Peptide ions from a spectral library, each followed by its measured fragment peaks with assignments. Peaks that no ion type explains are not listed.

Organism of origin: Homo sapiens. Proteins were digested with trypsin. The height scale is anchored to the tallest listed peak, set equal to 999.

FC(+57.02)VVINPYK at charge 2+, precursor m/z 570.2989
280.110   23 a2
308.106   194 b2
310.175   46 y2
359.178   35 int C(+57.02)VV
407.175   74 b3
407.228   445 y3
488.248   29 y8-NH3 2+
496.761   24 y8 2+
504.245   110 y4-NH3
506.239   73 b4
521.273   462 y4
617.326   32 y5-NH3
619.323   26 b5
634.356   393 y5
733.425   597 y6
832.495   999 y7
992.523   160 y8
ID confidence: 99%

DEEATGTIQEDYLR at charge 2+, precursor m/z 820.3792
245.076   148 b2
288.200   116 y2
374.117   735 b3
445.156   573 b4
451.267   183 y3
528.193   176 b5-H2O
546.200   363 b5
566.293   127 y4
589.289   78 y10-H2O 2+
603.221   113 b6
686.261   363 b7-H2O
689.335   103 y12-H2O 2+
695.336   357 y5
698.344   144 y12 2+
754.335   123 y13-NH3 2+
799.349   356 b8-H2O
806.374   81 y6-NH3
811.377   98 precursor-H2O 2+
811.871   194 precursor-NH3 2+
817.355   111 b8
823.395   907 y6
936.479   717 y7
1037.522   362 y8
1076.540   96 y9-H2O
1094.550   999 y9
1195.601   759 y10
1266.630   310 y11
1395.682   93 y12
1396.682   137 y12 13C
ID confidence: 99%